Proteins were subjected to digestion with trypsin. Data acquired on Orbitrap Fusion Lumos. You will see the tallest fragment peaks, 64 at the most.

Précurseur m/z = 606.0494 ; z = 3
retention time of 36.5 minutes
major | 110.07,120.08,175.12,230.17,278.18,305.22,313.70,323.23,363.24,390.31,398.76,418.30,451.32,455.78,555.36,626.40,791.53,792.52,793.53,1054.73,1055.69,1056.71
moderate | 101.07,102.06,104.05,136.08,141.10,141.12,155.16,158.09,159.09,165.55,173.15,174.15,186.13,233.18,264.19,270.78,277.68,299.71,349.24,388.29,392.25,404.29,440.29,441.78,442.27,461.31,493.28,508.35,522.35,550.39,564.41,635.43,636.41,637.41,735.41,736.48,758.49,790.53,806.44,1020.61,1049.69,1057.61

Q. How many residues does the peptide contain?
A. A total of 12 residues.

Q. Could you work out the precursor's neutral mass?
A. Mass (neutral) 1815.126 Da, computed as (m/z − 1.00728) × 3.

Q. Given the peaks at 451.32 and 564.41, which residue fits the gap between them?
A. Gap 113.09: leucine or isoleucine (L/I), residue mass 113.08.

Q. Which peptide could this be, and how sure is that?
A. [+304.2071]-IHAVANIGTALK[+304.2071]
Estimated probability: 99%

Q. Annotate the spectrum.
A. 278.18 is b2 2+, 110.07 is immonium H, 313.70 is b3 2+, 418.30 is b1, 451.32 is y1, 305.22 is tag ion, 555.36 is b2, 626.40 is b3, 455.78 is b6 2+, 390.31 is a1, 363.24 is b4 2+, 398.76 is b5 2+, 564.41 is y2